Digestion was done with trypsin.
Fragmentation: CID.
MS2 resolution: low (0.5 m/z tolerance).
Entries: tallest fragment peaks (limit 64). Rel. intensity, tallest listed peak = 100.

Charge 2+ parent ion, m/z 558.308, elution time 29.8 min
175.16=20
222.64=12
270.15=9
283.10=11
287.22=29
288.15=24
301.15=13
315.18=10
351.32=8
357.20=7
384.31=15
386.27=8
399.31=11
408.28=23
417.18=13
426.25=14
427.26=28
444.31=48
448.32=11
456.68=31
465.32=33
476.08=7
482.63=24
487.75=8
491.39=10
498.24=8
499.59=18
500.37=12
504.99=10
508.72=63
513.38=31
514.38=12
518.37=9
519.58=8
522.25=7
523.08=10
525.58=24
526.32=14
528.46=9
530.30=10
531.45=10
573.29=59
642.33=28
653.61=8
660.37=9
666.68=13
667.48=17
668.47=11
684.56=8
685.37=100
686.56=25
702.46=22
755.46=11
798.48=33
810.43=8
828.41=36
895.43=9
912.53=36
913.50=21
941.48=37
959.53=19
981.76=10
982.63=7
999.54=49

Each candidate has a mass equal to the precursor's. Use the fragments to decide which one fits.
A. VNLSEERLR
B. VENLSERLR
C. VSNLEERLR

Option C, VSNLEERLR.

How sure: firm
Peak assignments: 175.16 is y1+; 270.15 is y2-H2O+; 283.10 is b3-H2O+; 287.22 is y4++; 288.15 is y2+; 301.15 is b3+; 386.27 is a4+; 408.28 is y6++; 426.25 is y3-H2O+; 427.26 is y3-NH3+; 444.31 is y3+; 465.32 is y7++; 508.72 is y8++; 526.32 is b5-NH3+; 573.29 is y4+; 685.37 is y5-NH3+; 686.56 is y5-NH3+ isotope; 702.46 is y5+; 798.48 is y6-NH3+; 810.43 is b7-H2O+; 828.41 is b7+; 941.48 is b8+; 999.54 is y8-NH3+